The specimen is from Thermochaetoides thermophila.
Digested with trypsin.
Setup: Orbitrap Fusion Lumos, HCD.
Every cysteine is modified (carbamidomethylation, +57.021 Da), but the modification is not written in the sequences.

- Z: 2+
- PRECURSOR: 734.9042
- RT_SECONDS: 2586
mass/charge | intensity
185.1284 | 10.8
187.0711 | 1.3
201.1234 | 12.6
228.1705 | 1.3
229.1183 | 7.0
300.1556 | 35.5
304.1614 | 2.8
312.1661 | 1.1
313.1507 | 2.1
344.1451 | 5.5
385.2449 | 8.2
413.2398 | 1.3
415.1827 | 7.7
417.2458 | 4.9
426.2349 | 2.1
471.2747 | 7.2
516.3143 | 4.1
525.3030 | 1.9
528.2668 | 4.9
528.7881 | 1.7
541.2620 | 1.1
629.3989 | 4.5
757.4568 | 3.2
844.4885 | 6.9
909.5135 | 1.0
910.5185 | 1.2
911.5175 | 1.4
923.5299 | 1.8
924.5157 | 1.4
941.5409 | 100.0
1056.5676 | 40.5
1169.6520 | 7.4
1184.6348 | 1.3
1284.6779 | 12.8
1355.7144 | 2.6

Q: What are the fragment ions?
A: y8 = 941.5409, y9 = 1056.5676, b3 = 300.1556, y11 = 1284.6779, internal-DI-28 = 201.1234, b2 = 185.1284, a4 = 385.2449, internal-ADID = 415.1827, y10 = 1169.6520, y8^2+ = 471.2747, internal-DI = 229.1183, y7 = 844.4885, internal-DID = 344.1451, b5 = 528.2668, y3 = 417.2458, y5 = 629.3989, y4 = 516.3143, y6 = 757.4568, y2 = 304.1614, y12 = 1355.7144, internal-PSQL = 426.2349, internal-PSQ = 313.1507, internal-PSQLV = 525.3030, y8-18 = 923.5299, y9^2+ = 528.7881, y8-17 = 924.5157, internal-AD = 187.0711, b4 = 413.2398

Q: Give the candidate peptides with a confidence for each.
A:
#1 LADIDPSQLVIER, confident

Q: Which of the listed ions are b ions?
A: b2, b3, b4 and b5.

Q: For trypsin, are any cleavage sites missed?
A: None.